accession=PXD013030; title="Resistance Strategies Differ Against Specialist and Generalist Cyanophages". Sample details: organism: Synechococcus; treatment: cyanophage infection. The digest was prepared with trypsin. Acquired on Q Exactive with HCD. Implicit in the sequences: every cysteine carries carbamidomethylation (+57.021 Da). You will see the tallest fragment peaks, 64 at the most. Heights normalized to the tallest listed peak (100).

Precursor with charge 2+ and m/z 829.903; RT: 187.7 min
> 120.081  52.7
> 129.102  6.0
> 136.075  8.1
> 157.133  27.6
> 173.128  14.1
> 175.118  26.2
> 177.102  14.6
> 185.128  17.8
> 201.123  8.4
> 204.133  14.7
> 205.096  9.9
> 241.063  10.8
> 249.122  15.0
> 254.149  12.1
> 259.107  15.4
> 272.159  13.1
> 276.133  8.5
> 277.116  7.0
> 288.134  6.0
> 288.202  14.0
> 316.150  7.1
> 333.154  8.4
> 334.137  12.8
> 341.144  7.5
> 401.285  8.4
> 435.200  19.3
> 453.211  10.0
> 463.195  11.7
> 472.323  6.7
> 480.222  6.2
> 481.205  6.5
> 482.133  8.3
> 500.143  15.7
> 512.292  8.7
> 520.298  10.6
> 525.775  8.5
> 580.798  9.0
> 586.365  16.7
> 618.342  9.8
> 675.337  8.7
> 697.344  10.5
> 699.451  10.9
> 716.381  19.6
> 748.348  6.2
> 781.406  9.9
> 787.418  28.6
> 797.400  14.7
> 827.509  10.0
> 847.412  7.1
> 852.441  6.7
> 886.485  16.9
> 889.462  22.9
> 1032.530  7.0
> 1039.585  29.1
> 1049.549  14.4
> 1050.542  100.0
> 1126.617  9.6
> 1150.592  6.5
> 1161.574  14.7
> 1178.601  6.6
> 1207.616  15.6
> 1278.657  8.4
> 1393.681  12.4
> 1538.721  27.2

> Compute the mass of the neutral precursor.
With 1.00728 as the proton mass, (m/z − 1.00728) × 2 = 1657.791 Da.

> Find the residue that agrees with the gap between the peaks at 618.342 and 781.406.
A gap of 163.064 fits tyrosine (Y), residue mass 163.063.

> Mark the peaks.
204.133 -> y2; 618.342 -> y6; 781.406 -> y7; 852.441 -> y8; 1050.542 -> y10; 525.775 -> y10^2+; 1178.601 -> y11; 277.116 -> b2; 334.137 -> b3; 481.205 -> b4; 129.102 -> y1-H2O; 1032.530 -> y10-H2O; 1161.574 -> y11-NH3; 580.798 -> y11-H2O^2+; 259.107 -> b2-H2O; 463.195 -> b4-H2O; 249.122 -> a2; 453.211 -> a4; 316.150 -> internal SDL; 333.154 -> internal GFQ; 480.222 -> internal FGFQ; 120.081 -> immonium F; 136.075 -> immonium Y

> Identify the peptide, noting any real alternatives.
EFGFQPTAYSDLVGK [secure]

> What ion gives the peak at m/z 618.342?
At m/z 618.342: y6, corresponding to the last 6 residues (SDLVGK), charge 1+.

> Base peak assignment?
The identity of the m/z 1050.542 peak is y10: the last 10 residues (PTAYSDLVGK), charge 1+.

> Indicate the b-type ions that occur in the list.
b2, b3 and b4.

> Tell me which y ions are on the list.
y2, y6, y7, y8, y10 and y11.